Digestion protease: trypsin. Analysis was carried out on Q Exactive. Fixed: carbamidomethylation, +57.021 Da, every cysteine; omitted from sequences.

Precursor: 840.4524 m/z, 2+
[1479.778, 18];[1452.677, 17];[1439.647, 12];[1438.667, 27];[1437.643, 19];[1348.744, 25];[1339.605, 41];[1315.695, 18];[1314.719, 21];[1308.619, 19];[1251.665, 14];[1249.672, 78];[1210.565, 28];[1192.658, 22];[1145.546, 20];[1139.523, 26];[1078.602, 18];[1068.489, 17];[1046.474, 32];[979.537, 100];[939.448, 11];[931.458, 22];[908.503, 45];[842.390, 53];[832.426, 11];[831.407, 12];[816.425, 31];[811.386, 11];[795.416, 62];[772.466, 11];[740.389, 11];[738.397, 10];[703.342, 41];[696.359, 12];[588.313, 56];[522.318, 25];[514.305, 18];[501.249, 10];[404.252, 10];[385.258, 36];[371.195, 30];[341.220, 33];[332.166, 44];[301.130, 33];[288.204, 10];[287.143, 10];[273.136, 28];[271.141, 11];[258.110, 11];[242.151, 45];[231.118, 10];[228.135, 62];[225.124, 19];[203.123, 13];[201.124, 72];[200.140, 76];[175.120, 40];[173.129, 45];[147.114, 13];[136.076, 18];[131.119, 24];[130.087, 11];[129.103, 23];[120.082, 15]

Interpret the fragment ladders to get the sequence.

At charge 2+, a precursor m/z of 840.4524 gives a neutral mass of 1678.890 Da.

y ladder, read from the C-terminal end, beginning with water plus a proton (19.018):
y1 175.120: +156.102 = R
y2 288.204: +113.084 = L/I
y3 385.258: +97.054 = P
y4 522.318: +137.060 = H
y6 738.397: +216.079 = maybe D + T, or E + S; order not shown
y7 795.416: +57.019 = G
y8 908.503: +113.087 = L/I
y9 979.537: +71.034 = A
y10 1078.602: +99.065 = V
y11 1192.658: +114.056 = N
y12 1249.672: +57.014 = G
y13 1348.744: +99.072 = V
y14 1479.778: +131.034 = M
Remaining mass between the last y ion and MH+: 200.12 = maybe L/I + S, or T + V; order not shown

The b series is read from the N-terminus and starts from a proton (1.007):
b2 201.124: +200.117 = maybe L/I + S, or T + V; order not shown
b3 332.166: +131.042 = M

Partial sequence: {200.117}MVGNVALG{216.079}HPLR. Mass does not tell L from I, so L stands for either.

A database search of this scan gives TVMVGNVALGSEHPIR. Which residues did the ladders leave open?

- TV: calculated 200.116, observed 200.117
- SE: calculated 216.075, observed 216.079
Calculated mass 1678.882 Da; observed 1678.890 Da.

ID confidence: very strong, 99%
Peak identities: {"979.537": "y9", "1249.672": "y12", "201.124": "b2", "795.416": "y7", "588.313": "y11-NH3 2+", "908.503": "y8", "173.129": "a2", "242.151": "internal ALG", "332.166": "b3", "175.120": "y1", "385.258": "y3", "341.220": "internal VALG", "1348.744": "y13", "522.318": "y4", "1192.658": "y11", "1078.602": "y10", "1479.778": "y14", "203.123": "internal VM-CO", "740.389": "y14 2+", "271.141": "internal VGN", "738.397": "y6", "288.204": "y2", "231.118": "internal VM"}